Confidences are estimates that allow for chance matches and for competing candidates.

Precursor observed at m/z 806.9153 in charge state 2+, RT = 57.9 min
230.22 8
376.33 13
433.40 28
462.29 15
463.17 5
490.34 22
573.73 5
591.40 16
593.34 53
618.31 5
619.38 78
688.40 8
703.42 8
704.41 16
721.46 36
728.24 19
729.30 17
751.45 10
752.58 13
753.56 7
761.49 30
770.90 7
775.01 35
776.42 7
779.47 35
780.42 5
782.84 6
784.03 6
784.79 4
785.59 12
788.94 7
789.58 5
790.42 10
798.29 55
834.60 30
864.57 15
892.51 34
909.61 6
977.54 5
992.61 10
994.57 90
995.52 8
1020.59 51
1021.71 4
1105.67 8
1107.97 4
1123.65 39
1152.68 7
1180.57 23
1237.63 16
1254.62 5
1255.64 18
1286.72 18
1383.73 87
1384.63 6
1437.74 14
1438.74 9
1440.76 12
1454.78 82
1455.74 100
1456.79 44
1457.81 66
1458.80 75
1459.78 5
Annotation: 376.33 = y1 +K[TMT6plex], 433.40 = y2 +G, 593.34 = y3 +C[Carbamidomethyl], 721.46 = y4 +Q, 834.60 = y5 +L, 994.57 = y6 +C[Carbamidomethyl], 1123.65 = y7 +E, 1286.72 = y8 +Y, 490.34 = b2 +[TMT6plex]-PY, 619.38 = b3 +E, 779.47 = b4 +C[Carbamidomethyl], 892.51 = b5 +L, 1020.59 = b6 +Q, 1180.57 = b7 +C[Carbamidomethyl], 1237.63 = b8 +G, 703.42 = y4-H2O, 704.41 = y4-NH3, 977.54 = y6-NH3, 1105.67 = y7-H2O, 761.49 = b4-H2O, 462.29 = a2, 591.40 = a3, 751.45 = a4, 992.61 = a6, 1152.68 = a7, 798.29 = p-H2O++, 780.42 = b4 13C, 995.52 = y6 13C, 1021.71 = b6 13C
Peptide call: [TMT6plex]-PYEC[Carbamidomethyl]LQC[Carbamidomethyl]GK[TMT6plex] [about even, 50%] / [TMT6plex]-PYEC[Carbamidomethyl]IQC[Carbamidomethyl]GK[TMT6plex] [about even, 50%]
The I/L forms fit the peaks equally well.
Precursor neutral mass: 1611.816 Da

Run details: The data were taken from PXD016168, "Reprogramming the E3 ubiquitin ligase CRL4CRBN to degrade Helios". Sample from Homo sapiens. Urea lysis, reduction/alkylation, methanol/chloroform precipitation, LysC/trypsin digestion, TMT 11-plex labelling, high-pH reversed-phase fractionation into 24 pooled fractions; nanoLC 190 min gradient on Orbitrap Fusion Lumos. Experimental condition: run type: fraction series; strain: Jurkat; material: cells; health: T-cell acute lymphoblastic leukemia cell line; time: 4 hours; tmt channels: vehicle (DMSO) x3, ALV1 1 µM, ALV2 1 µM; fraction: 12. Enzyme: trypsin. Mass spectrometer Orbitrap Fusion Lumos, fragmentation CID. Expect fragment mass errors of up to 0.5 m/z.